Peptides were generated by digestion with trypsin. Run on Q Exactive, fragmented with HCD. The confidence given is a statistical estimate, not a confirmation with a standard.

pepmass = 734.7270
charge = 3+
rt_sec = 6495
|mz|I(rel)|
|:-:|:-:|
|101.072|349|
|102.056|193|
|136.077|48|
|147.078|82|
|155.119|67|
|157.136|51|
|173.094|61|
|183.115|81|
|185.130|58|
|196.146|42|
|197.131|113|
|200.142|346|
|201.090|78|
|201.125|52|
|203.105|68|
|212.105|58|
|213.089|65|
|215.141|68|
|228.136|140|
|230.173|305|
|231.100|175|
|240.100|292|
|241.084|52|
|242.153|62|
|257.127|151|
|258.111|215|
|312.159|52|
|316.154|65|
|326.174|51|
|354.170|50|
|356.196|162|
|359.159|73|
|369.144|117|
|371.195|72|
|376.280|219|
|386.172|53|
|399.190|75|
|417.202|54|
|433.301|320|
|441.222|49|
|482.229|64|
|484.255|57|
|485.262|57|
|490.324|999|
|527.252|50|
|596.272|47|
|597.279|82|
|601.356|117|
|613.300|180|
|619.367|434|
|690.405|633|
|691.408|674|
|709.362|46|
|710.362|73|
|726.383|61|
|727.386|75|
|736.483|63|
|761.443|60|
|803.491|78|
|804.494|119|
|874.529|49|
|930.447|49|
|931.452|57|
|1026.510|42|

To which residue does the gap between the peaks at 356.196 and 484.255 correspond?
For a gap of 128.059, the match is glutamine (Q), with residue mass 128.059.

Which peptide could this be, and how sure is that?
#1 NLQQEISDLTEQIAEGGK[+229.1629] - 0.99

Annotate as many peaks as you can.
101.072 is immonium Q; 102.056 is immonium E; 157.136 is int. IA-CO; 173.094 is int. AE-CO; 183.115 is int. IS-H2O; 185.130 is int. IA; 197.131 is int. LT-H2O; 200.142 is a2; 201.090 is int. AE; 201.125 is int. IS; 203.105 is int. TE-CO; 213.089 is int. TE-H2O; 215.141 is int. LT; 228.136 is b2; 230.173 is whole tag; 231.100 is int. TE; 240.100 is int. QE-H2O; 242.153 is int. LQ; 257.127 is int. QQ; 258.111 is int. QE; 316.154 is int. ISD; 356.196 is b3; 359.159 is int. TEQ; 371.195 is int. QEI; 376.280 is y1; 386.172 is int. QQE; 417.202 is int. SDLT; 433.301 is y2; 484.255 is b4; 490.324 is y3; 596.272 is b5-NH3; 601.356 is y4-H2O; 613.300 is b5; 619.367 is y4; 690.405 is y5; 709.362 is b6-NH3; 726.383 is b6; 803.491 is y6

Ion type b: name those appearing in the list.
b2, b3, b4, b5 and b6.

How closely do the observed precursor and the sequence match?
Referenced to the computed m/z of 734.7199, the error is +9.7 ppm.

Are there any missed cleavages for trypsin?
Missed sites: 0.